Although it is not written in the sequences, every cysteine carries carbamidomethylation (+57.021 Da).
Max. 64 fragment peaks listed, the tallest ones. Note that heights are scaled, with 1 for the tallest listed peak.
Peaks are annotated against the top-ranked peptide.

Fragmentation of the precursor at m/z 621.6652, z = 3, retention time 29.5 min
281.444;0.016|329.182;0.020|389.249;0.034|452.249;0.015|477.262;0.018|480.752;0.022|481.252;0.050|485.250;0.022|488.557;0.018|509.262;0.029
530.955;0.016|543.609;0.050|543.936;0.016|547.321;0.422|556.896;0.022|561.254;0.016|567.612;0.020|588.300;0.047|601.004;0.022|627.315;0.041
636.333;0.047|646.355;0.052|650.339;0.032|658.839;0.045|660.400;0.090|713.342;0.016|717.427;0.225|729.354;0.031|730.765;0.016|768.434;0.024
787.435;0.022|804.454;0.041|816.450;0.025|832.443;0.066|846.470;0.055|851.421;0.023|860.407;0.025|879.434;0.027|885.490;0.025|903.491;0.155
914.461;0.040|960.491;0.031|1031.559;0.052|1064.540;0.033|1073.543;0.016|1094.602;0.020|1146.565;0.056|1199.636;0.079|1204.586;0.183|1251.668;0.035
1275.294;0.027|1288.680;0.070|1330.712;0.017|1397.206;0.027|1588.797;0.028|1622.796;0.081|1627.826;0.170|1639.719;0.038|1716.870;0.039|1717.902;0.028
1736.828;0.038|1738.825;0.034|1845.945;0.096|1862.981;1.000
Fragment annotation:
m/z 389.249: y3
m/z 547.321: y5
m/z 660.400: y6
m/z 717.427: y7
m/z 846.470: y8
m/z 903.491: y9
m/z 452.249: y9(2+)
m/z 1031.559: y10
m/z 1330.712: y12
m/z 646.355: b5
m/z 832.443: b6
m/z 960.491: b7
m/z 480.752: b7(2+)
m/z 509.262: b8(2+)
m/z 1146.565: b9
m/z 658.839: b11(2+)
m/z 885.490: y9-18
m/z 1588.797: y14-18
m/z 1716.870: y15-18
m/z 729.354: b13-17(2+)
m/z 1862.981: prec
m/z 329.182: internal GIGT
m/z 485.250: internal IWQG
Ranking:
1. KKEM(ox)IWQGEGIGTLTR: 0.70
2. KKEM(ox)IWQGEGLGTLTR: 0.30
Mass alone cannot separate the I and L versions.

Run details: The origin of the sample is Flavobacterium johnsoniae. The sample was digested using trypsin. Analysis was carried out on timsTOF Pro.